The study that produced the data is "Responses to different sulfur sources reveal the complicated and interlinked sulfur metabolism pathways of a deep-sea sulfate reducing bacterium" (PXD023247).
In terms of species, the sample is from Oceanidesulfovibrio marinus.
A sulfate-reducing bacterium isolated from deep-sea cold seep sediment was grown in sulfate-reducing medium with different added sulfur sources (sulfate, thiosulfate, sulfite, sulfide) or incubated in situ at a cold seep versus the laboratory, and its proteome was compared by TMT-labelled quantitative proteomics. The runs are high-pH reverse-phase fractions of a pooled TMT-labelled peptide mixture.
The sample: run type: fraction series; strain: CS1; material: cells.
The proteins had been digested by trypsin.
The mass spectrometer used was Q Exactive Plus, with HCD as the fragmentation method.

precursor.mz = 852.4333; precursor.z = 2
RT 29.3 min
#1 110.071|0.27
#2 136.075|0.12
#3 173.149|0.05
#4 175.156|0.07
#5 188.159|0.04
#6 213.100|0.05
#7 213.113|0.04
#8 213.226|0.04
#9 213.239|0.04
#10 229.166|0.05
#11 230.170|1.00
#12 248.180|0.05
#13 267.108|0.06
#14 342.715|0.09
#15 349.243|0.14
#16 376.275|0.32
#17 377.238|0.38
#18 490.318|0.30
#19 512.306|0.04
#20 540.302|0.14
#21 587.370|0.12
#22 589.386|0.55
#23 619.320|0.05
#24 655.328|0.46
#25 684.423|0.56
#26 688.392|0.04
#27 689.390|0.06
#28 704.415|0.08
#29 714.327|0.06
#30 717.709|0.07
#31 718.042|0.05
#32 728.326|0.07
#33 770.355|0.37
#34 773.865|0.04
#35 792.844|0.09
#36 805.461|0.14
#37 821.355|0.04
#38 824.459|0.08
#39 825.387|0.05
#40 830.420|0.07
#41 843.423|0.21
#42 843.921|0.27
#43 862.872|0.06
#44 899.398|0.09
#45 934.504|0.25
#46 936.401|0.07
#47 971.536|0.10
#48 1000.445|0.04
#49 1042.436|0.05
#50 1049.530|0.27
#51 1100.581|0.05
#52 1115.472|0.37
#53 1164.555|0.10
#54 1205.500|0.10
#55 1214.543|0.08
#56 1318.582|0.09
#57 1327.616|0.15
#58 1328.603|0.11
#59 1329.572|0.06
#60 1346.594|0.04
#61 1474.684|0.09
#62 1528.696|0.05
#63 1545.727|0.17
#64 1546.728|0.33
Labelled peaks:
376.275 → y1 +K[TMT6plex]
490.318 → y2 +N
589.386 → y3 +V
704.415 → y4 +D
805.461 → y5 +T
934.504 → y6 +E
1049.530 → y7 +D
1164.555 → y8 +D
1327.616 → y9 +Y
377.238 → b1 +[TMT6plex]-F
540.302 → b2 +Y
655.328 → b3 +D
770.355 → b4 +D
899.398 → b5 +E
1000.445 → b6 +T
1115.472 → b7 +D
1214.543 → b8 +V
349.243 → a1
512.306 → a2
843.423 → parent-H2O++
843.921 → parent-NH3++
136.075 → immonium Y
230.170 → whole tag
Candidate: [TMT6plex]-FYDDETDVNK[TMT6plex]
Conf.: very strong
Formula: C70[13C]8H116N14[15N]2O26
Intensity explained: 62%
Backbone bonds with an ion: 9 of 9
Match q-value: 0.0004
Stretches of unproven order: none